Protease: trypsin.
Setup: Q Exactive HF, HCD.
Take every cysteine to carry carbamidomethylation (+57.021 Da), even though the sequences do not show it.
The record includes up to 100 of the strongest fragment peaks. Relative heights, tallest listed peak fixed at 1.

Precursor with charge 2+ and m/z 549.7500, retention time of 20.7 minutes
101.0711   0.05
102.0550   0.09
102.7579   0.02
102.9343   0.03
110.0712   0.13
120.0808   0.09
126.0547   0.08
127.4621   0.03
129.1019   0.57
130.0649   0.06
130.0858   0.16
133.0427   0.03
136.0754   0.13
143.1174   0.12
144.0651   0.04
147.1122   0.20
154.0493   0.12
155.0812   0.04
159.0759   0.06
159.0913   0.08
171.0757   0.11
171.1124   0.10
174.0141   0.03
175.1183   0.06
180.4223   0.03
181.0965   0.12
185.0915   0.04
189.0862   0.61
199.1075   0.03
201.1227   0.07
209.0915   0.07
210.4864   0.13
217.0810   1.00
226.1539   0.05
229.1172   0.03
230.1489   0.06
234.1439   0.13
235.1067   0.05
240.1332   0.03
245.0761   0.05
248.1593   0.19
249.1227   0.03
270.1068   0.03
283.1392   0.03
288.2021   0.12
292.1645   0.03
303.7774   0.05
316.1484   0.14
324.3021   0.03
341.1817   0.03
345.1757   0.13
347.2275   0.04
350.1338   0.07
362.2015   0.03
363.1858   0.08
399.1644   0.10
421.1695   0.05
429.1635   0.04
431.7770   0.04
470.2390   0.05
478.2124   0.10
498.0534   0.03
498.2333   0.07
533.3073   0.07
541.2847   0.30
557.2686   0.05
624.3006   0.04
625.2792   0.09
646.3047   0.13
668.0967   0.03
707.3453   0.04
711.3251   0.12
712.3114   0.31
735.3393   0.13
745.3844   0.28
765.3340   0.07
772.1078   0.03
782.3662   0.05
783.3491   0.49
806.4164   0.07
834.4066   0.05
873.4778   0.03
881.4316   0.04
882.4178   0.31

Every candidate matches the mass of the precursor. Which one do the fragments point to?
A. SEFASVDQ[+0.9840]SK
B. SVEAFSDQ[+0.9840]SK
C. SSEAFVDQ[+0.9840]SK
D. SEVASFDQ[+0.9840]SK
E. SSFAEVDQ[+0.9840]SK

The answer is SEVASFDQ[+0.9840]SK, option D. Ion matches (b and y): 7 for A, 7 for B, 4 for C, 10 for D and 4 for E.

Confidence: 98%
Labelled peaks: 102.0550 = imm(E), 120.0808 = imm(F), 129.1019 = y1-H2O, 130.0858 = y1-NH3, 143.1174 = int. VA-CO, 147.1122 = y1, 159.0759 = int. AS, 171.1124 = int. VA, 189.0862 = a2, 201.1227 = int. EV-CO, 217.0810 = b2, 229.1172 = int. EV, 234.1439 = y2, 235.1067 = int. SF, 245.0761 = int. DQ[+0.9840], 316.1484 = b3, 345.1757 = y3-H2O, 350.1338 = int. SFD, 363.1858 = y3, 421.1695 = int. ASFD, 478.2124 = y4, 625.2792 = y5, 712.3114 = y6, 765.3340 = y7-H2O, 783.3491 = y7, 882.4178 = y8